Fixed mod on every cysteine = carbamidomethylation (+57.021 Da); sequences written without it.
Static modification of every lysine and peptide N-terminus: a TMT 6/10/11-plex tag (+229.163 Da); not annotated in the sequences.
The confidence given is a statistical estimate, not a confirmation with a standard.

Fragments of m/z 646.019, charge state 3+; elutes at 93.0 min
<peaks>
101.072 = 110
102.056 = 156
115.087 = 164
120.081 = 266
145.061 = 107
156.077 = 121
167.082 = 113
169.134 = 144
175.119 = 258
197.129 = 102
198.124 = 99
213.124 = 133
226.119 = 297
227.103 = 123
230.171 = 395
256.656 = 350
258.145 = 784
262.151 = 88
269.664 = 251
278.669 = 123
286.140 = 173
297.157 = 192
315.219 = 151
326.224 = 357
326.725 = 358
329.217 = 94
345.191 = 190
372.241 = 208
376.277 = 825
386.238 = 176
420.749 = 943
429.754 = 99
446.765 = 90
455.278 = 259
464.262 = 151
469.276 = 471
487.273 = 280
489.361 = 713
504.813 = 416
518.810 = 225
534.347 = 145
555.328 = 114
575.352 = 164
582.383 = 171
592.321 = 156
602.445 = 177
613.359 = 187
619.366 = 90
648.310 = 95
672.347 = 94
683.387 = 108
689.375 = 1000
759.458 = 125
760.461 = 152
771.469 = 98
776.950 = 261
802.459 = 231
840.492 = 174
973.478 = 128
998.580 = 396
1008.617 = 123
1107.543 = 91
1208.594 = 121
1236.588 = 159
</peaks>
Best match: RLASNS(+79.97)PVLPQAFAR (99%)
Modifications: phosphorylation on S6 | Calculated mass: 1935.0294 Da | Matched intensity: 40% | Bond coverage: 8 of 14 | Source protein: 26S proteasome non-ATPase regulatory subunit 9 (Psmd9, Q9CR00) | Measured neutral mass: 1935.035 Da
Interpreted peaks: 101.07 [immonium Q]; 120.08 [immonium F]; 175.12 [y1]; 230.17 [tag ion]; 297.16 [int. PQA]; 329.22 [b4++]; 345.19 [y6++]; 386.24 [b5++]; 420.75 [b6-H3PO4++]; 464.26 [y4]; 469.28 [b7-H3PO4++]; 518.81 [b8-H3PO4++]; 575.35 [b9-H3PO4++]; 592.32 [y5]; 613.36 [precursor-H3PO4+++]; 672.35 [y6-NH3]; 689.38 [y6]; 771.47 [b5]; 802.46 [y7]; 840.49 [b6-H3PO4]; 998.58 [y9]

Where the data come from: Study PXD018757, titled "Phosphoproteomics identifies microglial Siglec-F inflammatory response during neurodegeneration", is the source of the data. This one is from Mus musculus. Urea lysis, trypsin digestion, TMT 6/10-plex labelling, pTyr IP plus IMAC, pSer/pThr motif IP, high-pH fractionation, Fe-NTA; nanoLC-MS/MS on Q Exactive Plus/HF-X Orbitrap, HCD. Experimental condition: method: TMT labelled, phosphopeptide enrichment, LC-MS/MS. Protease: trypsin. Peptide fragmentation: HCD.